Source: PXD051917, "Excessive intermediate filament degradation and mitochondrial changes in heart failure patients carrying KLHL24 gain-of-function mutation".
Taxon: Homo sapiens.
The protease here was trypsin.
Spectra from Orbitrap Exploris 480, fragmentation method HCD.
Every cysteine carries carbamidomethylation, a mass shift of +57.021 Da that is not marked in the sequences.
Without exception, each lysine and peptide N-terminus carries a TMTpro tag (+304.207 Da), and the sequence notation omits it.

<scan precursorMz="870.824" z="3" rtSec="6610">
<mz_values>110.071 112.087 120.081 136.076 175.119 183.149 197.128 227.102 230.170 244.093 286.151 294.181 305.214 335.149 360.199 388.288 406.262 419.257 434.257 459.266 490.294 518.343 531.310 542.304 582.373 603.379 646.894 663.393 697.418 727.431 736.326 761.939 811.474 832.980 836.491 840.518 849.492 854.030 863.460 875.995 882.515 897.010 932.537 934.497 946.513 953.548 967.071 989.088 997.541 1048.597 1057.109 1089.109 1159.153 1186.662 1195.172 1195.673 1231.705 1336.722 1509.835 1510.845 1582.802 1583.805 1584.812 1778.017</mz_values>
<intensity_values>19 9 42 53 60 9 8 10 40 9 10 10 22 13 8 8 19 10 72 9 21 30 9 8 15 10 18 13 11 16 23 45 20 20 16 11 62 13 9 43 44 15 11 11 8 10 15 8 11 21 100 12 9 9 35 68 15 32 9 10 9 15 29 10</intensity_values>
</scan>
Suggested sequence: EPPVLITRPLEDQLVM[Oxidation]VGQR - 0.99
Modified residues: oxidation on M16 | Intensity explained: 42% | Cleavages seen: 10 of 19 | From protein: Myosin-binding protein C, cardiac-type (MYBPC3, Q14896) | Position in protein: 451-470 | Residues whose order the peaks leave open: P3-V4, I6-D12, V15-M16, G18-Q19
Fragment ions:
* 112.087 = Imm-R-NH3
* 175.119 = y1
* 286.151 = y2-NH3
* 294.181 = internal PPV
* 305.214 = intact tag
* 360.199 = y3
* 406.262 = a1
* 434.257 = b1
* 459.266 = y4
* 531.310 = b2
* 542.304 = y5-CH4SO
* 727.431 = b4
* 832.980 = b12^2
* 840.518 = b5
* 849.492 = precursor-CH4SO^3
* 882.515 = y8-CH4SO
* 897.010 = b13^2
* 946.513 = y8
* 953.548 = b14^2
* 997.541 = y9-CH4SO
* 1057.109 = y19-CH4SO^2
* 1089.109 = y19^2
* 1336.722 = y12-CH4SO